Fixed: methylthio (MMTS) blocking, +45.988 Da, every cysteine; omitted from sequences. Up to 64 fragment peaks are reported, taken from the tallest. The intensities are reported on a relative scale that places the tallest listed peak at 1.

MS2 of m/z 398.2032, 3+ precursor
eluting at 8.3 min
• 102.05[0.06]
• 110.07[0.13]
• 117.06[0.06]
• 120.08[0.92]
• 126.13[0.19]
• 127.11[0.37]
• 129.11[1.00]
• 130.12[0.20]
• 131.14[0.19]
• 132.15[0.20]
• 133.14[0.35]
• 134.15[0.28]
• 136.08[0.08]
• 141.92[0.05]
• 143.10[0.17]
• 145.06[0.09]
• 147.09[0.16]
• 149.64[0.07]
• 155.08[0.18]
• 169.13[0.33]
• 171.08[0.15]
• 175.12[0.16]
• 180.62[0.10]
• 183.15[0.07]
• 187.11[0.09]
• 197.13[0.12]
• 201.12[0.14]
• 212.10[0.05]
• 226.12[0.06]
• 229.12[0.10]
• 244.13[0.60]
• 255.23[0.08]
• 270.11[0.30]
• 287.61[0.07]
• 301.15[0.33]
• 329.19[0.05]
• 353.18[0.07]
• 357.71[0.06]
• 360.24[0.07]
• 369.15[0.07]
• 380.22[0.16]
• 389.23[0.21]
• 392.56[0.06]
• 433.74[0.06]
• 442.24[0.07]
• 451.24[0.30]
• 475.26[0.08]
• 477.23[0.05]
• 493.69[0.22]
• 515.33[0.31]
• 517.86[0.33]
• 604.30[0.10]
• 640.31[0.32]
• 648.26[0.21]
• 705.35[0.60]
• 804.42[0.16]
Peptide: SGFPVTEDGKR
Probability correct: 99%
Other possibilities: none
Theoretical neutral mass: 1191.5884 Da
Precursor mass error: -0.5 ppm
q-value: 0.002
Precursor neutral mass: 1191.588 Da
Order taken from the database: S1-G2, G9-K10
Peak assignments:
• 102.05[0.06] (unassigned)
• 110.07[0.13] (unassigned)
• 117.06[0.06] (a2+)
• 120.08[0.92] (Imm-F)
• 126.13[0.19] (unassigned)
• 127.11[0.37] (unassigned)
• 129.11[1.00] (unassigned)
• 130.12[0.20] (unassigned)
• 131.14[0.19] (unassigned)
• 132.15[0.20] (unassigned)
• 133.14[0.35] (unassigned)
• 134.15[0.28] (unassigned)
• 136.08[0.08] (unassigned)
• 141.92[0.05] (unassigned)
• 143.10[0.17] (unassigned)
• 145.06[0.09] (b2+)
• 147.09[0.16] (unassigned)
• 149.64[0.07] (unassigned)
• 155.08[0.18] (unassigned)
• 169.13[0.33] (unassigned)
• 171.08[0.15] (unassigned)
• 175.12[0.16] (y1+)
• 180.62[0.10] (y3++)
• 183.15[0.07] (unassigned)
• 187.11[0.09] (unassigned)
• 197.13[0.12] (unassigned)
• 201.12[0.14] (unassigned)
• 212.10[0.05] (unassigned)
• 226.12[0.06] (unassigned)
• 229.12[0.10] (unassigned)
• 244.13[0.60] (unassigned)
• 255.23[0.08] (unassigned)
• 270.11[0.30] (unassigned)
• 287.61[0.07] (unassigned)
• 301.15[0.33] (int(DGK))
• 329.19[0.05] (unassigned)
• 353.18[0.07] (y6++)
• 357.71[0.06] (unassigned)
• 360.24[0.07] (y3+)
• 369.15[0.07] (unassigned)
• 380.22[0.16] (unassigned)
• 389.23[0.21] (unassigned)
• 392.56[0.06] (unassigned)
• 433.74[0.06] (unassigned)
• 442.24[0.07] (y8-H2O++)
• 451.24[0.30] (y8++)
• 475.26[0.08] (y4+)
• 477.23[0.05] (unassigned)
• 493.69[0.22] (unassigned)
• 515.33[0.31] (unassigned)
• 517.86[0.33] (unassigned)
• 604.30[0.10] (y5+)
• 640.31[0.32] (unassigned)
• 648.26[0.21] (unassigned)
• 705.35[0.60] (y6+)
• 804.42[0.16] (y7+)

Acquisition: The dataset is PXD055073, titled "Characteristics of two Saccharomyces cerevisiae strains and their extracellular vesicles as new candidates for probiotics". The sample is from Saccharomyces cerevisiae. The sample: material: extracellular vesicles. Enzyme: trypsin. The mass spectrometer was Q Exactive.